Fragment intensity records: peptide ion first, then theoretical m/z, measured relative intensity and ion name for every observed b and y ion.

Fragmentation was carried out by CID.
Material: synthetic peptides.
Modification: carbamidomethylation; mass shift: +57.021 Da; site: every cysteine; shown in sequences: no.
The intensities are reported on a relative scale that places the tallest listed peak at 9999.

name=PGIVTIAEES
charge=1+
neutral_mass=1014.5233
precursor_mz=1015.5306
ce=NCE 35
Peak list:
364.135	110 y3
367.234	1394 b4
435.172	301 y4
468.282	901 b5
548.256	115 y5
581.366	2012 b6
649.304	695 y6
652.403	1905 b7
748.372	232 y7
781.445	3466 b8
861.456	52 y8
910.488	9999 b9
918.478	14 y9

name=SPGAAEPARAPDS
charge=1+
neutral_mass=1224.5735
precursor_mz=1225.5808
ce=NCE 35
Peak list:
513.230	23 b6
545.268	76 y5
713.358	1587 y7
837.421	505 b9
842.400	50 y8
908.458	424 b10
913.437	90 y9
984.474	415 y10
1005.511	22 b11
1041.496	5517 y11
1120.538	9999 b12
1138.549	740 y12

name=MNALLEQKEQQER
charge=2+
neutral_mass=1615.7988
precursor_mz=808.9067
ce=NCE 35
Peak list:
246.091	844 b2
304.162	473 y2
317.128	3100 b3
409.212	190 y6^2
430.212	1194 b4
432.220	1302 y3
464.750	421 b8^2
473.241	292 y7^2
529.271	379 b9^2
537.762	476 y8^2
543.296	1534 b5
560.279	3903 y4
593.300	130 b10^2
594.304	1778 y9^2
650.846	2646 y10^2
657.330	205 b11^2
672.339	1426 b6
686.365	3813 y11^2
689.321	7099 y5
743.386	1885 y12^2
800.397	8056 b7
817.416	3855 y6
928.492	3444 b8
945.475	6259 y7
1057.535	3923 b9
1074.517	9999 y8
1185.593	1241 b10
1187.601	6161 y9
1300.686	729 y10
1313.652	504 b11
1371.723	504 y11
1442.694	1307 b12
1485.766	74 y12

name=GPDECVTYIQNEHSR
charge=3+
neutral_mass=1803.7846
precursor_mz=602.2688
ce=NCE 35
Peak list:
175.119	43 y1
200.109	62 y3^2
262.151	457 y2
264.630	32 y4^2
270.108	1391 b3
321.651	137 y5^2
385.681	519 y6^2
399.151	1764 b4
399.210	1764 y3
442.223	1271 y7^2
523.754	1893 y8^2
528.253	553 y4
559.182	516 b5
574.278	6298 y9^2
623.812	2235 y10^2
642.295	1780 y5
658.250	653 b6
703.828	8808 y11^2
759.298	2026 b7
768.349	5024 y12^2
770.354	1952 y6
772.328	409 b13^2
815.844	97 b14^2
825.862	9999 y13^2
874.389	73 y14^2
883.438	716 y7
922.361	929 b8
1035.445	270 b9
1046.501	490 y8
1147.549	424 y9
1163.504	95 b10
1246.617	67 y10
1277.547	11 b11
1406.589	37 b12
1406.648	37 y11

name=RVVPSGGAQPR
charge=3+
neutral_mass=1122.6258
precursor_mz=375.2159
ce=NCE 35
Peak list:
136.589	272 y2^2
175.119	1533 y1
178.126	58 b3^2
200.619	1011 y3^2
226.653	592 b4^2
236.137	1647 y4^2
256.177	718 b2
264.648	1786 y5^2
270.169	932 b5^2
272.172	4572 y2
293.159	5082 y6^2
298.679	545 b6^2
327.190	3069 b7^2
355.245	7050 b3
362.709	9999 b8^2
400.230	7729 y3
426.738	3532 b9^2
452.298	326 b4
471.267	1766 y4
475.264	981 b10^2
484.270	807 y10^2
528.289	1354 y5
539.330	1880 b5
585.310	695 y6
596.352	1037 b6
653.373	1572 b7
672.342	109 y7
724.410	294 b8

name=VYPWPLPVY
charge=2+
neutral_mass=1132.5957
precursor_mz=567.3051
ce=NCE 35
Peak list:
182.081	2759 y1
263.139	1719 b2
281.150	288 y2
360.192	474 b3
378.202	7626 y3
491.286	1482 y4
546.271	7670 b4
588.339	9999 y5
643.324	842 b5
756.408	7909 b6
774.419	486 y6
853.461	536 b7
871.471	3366 y7
952.529	6659 b8
1034.535	56 y8

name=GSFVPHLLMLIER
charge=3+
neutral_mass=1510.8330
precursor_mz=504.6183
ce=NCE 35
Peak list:
145.061	122 b2
175.119	80 y1
209.126	42 y3^2
265.668	179 y4^2
292.129	474 b3
304.162	511 y2
313.158	8 b6^2
331.189	347 y5^2
387.731	46 y6^2
391.198	1266 b4
417.246	1863 y3
426.242	527 b8^2
491.763	488 b9^2
512.802	308 y8^2
530.330	835 y4
548.305	732 b10^2
561.329	6777 y9^2
604.847	345 b11^2
610.863	3701 y10^2
625.309	50 b6
661.370	954 y5
669.368	77 b12^2
684.397	9999 y11^2
727.913	27 y12^2
738.393	33 b7
774.454	301 y6
851.477	181 b8
887.538	120 y7
982.518	117 b9
1024.597	7 y8
1095.602	34 b10
1121.650	30 y9

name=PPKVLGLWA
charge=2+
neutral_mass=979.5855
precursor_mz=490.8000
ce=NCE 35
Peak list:
195.113	32 b2
268.184	16 b5^2
276.134	2893 y2
296.694	4 b6^2
323.208	378 b3
353.237	237 b7^2
389.218	151 y3
422.276	469 b4
442.274	1499 y8^2
446.240	9999 y4
446.276	9999 b8^2
535.360	1018 b5
559.324	197 y5
592.382	413 b6
658.392	70 y6
705.466	7070 b7
786.487	251 y7
883.540	1489 y8
891.545	396 b8

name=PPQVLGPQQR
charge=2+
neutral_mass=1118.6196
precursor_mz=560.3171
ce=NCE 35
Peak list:
175.119	249 y1
195.113	196 b2
293.159	217 y5^2
303.178	272 y2
323.171	1393 b3
349.701	509 y6^2
399.235	637 y7^2
422.240	2070 b4
431.236	158 y3
463.264	251 y8^2
511.791	9672 y9^2
528.289	3022 y4
535.324	3286 b5
585.310	9999 y5
592.345	759 b6
689.398	31 b7
698.394	7621 y6
797.463	5673 y7
817.457	378 b8
925.521	1920 y8
945.515	399 b9
1022.574	1265 y9

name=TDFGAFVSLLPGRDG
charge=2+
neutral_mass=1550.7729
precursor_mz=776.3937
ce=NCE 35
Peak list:
217.082	2 b2
347.167	86 y3
364.150	54 b3
364.208	54 y7^2
404.189	168 y4
421.172	41 b4
457.259	22 y9^2
492.209	262 b5
501.242	9999 y5
566.311	13 y11^2
614.326	3545 y6
639.277	581 b6
668.356	528 y13^2
681.364	284 b13^2
725.870	81 y14^2
727.410	850 y7
738.346	1899 b7
814.442	2995 y8
825.378	351 b8
913.510	1333 y9
938.462	1286 b9
1051.546	4802 b10
1060.579	895 y10
1131.616	130 y11
1148.599	135 b11
1188.637	206 y12
1205.620	49 b12
1335.706	43 y13
1361.721	19 b13
1450.733	2 y14

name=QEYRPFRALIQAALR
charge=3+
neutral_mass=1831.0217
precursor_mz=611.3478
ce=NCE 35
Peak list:
175.119	588 y1
258.108	116 b2
288.203	333 y2
289.140	121 b4^2
336.214	162 y6^2
337.666	35 b5^2
359.240	680 y3
411.201	347 b6^2
421.172	591 b3
428.274	87 y8^2
430.277	1864 y4
489.251	1346 b7^2
506.325	982 y9^2
558.336	3859 y5
577.273	1087 b4
579.859	1311 y10^2
581.312	871 b9^2
628.385	9999 y11^2
637.854	524 b10^2
671.420	2728 y6
674.326	299 b5
701.883	1786 b11^2
706.436	484 y12^2
737.402	2958 b12^2
772.920	8229 b13^2
784.504	1519 y7
787.968	531 y13^2
821.394	1161 b6
829.462	7669 b14^2
852.489	305 y14^2
855.541	2678 y8
977.495	129 b7
1011.642	37 y9
1048.532	156 b8
1544.833	12 b13

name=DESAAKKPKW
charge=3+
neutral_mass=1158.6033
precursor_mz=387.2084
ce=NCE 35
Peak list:
167.100	3 y2^2
205.097	114 y1
215.626	73 y3^2
245.077	984 b2
279.674	101 y4^2
301.643	4 b6^2
332.109	61 b3
333.192	21 y2
379.240	181 y6^2
403.146	10 b4
414.758	555 y7^2
430.245	495 y3
458.274	9999 y8^2
474.183	37 b5
478.264	463 b9^2
522.795	543 y9^2
558.340	76 y4
602.278	10 b6
686.435	20 y5
730.373	23 b7
757.472	22 y6
827.426	3 b8
828.509	4 y7

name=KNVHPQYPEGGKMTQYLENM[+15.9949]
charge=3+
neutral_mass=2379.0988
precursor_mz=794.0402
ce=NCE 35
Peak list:
240.140	39 b4^2
243.145	50 b2
280.096	844 y2
288.666	6 b5^2
342.214	131 b3
352.696	118 b6^2
409.139	458 y3
434.227	420 b7^2
479.272	1537 b4
482.754	238 b8^2
522.223	641 y4
547.275	696 b9^2
575.786	111 b10^2
576.325	139 b5
587.268	65 y9^2
604.296	342 b11^2
644.289	202 y11^2
668.344	673 b12^2
685.286	1081 y5
704.384	509 b6
708.810	147 y12^2
733.864	1307 b13^2
757.337	1568 y13^2
784.388	1438 b14^2
813.345	260 y6
838.868	599 y14^2
848.417	2971 b15^2
867.447	1311 b7
902.898	95 y15^2
914.392	224 y7
929.949	3794 b16^2
951.424	2015 y16^2
964.500	72 b8
986.491	7626 b17^2
1019.953	402 y17^2
1045.433	168 y8
1051.012	9999 b18^2
1069.488	180 y18^2
1093.542	365 b9
1108.034	5341 b19^2
1126.509	753 y19^2
1150.564	88 b10
1173.528	71 y9
1207.585	135 b11
1230.549	68 y10
1287.571	183 y11
1335.680	13 b12
1416.613	22 y12
1513.666	126 y13

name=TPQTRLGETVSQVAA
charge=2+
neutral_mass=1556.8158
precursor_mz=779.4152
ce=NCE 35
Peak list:
260.160	199 y3
327.166	220 b3
388.219	156 y4
428.214	189 b4
442.235	65 b8^2
475.251	671 y5
492.759	199 b9^2
542.293	315 b10^2
565.812	77 y11^2
584.315	876 b5
585.809	669 b11^2
616.336	167 y12^2
649.839	3654 b12^2
675.367	831 y7
680.365	541 y13^2
697.399	1089 b6
699.373	9999 b13^2
728.891	313 y14^2
734.891	5497 b14^2
754.421	689 b7
804.410	134 y8
861.431	214 y9
883.463	1736 b8
974.515	448 y10
984.511	796 b9
1083.579	3591 b10
1130.616	220 y11
1170.611	656 b11
1231.664	233 y12
1298.670	775 b12
1359.723	95 y13
1397.738	134 b13